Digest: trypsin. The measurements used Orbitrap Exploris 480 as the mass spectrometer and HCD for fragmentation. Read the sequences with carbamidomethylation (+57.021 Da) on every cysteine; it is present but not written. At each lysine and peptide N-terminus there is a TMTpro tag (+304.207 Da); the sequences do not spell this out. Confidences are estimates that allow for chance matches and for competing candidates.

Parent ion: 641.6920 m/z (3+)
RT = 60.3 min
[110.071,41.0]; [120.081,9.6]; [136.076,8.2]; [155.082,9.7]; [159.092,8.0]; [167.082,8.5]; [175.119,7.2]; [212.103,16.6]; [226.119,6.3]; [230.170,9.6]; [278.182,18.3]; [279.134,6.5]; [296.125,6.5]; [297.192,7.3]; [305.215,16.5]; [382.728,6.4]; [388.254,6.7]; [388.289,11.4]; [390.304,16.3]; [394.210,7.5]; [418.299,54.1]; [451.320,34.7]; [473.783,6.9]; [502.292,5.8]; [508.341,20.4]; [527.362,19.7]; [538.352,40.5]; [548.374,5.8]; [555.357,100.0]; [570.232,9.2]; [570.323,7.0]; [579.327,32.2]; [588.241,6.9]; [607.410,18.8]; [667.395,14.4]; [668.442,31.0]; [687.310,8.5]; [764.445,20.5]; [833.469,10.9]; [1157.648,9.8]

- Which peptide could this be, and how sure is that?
  IHIPGGLS(ph)PESK (0.99)

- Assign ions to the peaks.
  - b2, 555.357
- b1, 418.299
- immonium H, 110.071
- y2, 538.352
- y1, 451.320
- y9-H3PO4++, 579.327
- b3, 668.442
- y4, 764.445
- a2, 527.362
- b2++, 278.182
- internal PGG, 212.103
- tag ion, 305.215
- a1, 390.304
- y3, 667.395
- y5-H3PO4, 833.469
- y9-H3PO4, 1157.648
- internal PG, 155.082
- y6-H3PO4++, 473.783
- y4++, 382.728
- y7-H3PO4++, 502.292

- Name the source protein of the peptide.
  Selenocysteine-specific elongation factor (EEFSEC, P57772), residues 530 to 541.